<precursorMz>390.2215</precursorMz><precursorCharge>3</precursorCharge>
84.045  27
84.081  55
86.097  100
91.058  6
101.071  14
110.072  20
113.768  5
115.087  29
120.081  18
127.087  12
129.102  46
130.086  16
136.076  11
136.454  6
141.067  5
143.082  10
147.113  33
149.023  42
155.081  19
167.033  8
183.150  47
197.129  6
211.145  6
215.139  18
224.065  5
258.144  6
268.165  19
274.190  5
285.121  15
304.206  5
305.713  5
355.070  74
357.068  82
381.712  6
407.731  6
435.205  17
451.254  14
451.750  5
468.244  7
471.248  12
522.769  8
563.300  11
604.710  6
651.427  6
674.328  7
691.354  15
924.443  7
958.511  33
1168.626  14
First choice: PIGPIQKC[+57.0215]QK
Estimated confidence: secure, 99%
Modifications: carbamidomethylation on C8; Monoisotopic mass: 1167.6434 Da; Error: -0.6 ppm; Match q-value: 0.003; Order not shown by the fragments: P1-I2, P4-I5, C8-Q9
Fragment assignments:
| m/z | ion |
|---|---|
| 84.045 | immonium Q-NH3 |
| 84.081 | immonium K-NH3 |
| 86.097 | immonium L/I |
| 101.071 | immonium Q |
| 129.102 | y1-H2O |
| 130.086 | y1-NH3 |
| 147.113 | y1 |
| 183.150 | a2 |
| 211.145 | b2 |
| 258.144 | y2-NH3 |
| 268.165 | b3 |
| 435.205 | y3 |
| 451.254 | y7++ |
| 471.248 | y8-NH3++ |
| 563.300 | y4 |
| 674.328 | y5-NH3 |
| 691.354 | y5 |
| 958.511 | y8 |

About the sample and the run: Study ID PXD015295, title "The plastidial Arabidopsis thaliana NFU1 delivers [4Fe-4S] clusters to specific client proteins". Organism(s): Arabidopsis thaliana. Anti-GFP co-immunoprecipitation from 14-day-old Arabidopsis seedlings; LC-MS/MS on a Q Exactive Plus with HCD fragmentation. Experimental condition: material: seedlings; time: 14 days; extract: anti-GFP co-immunoprecipitate. Protein cleavage by trypsin. Note that fragments of known charge are reported as if singly charged.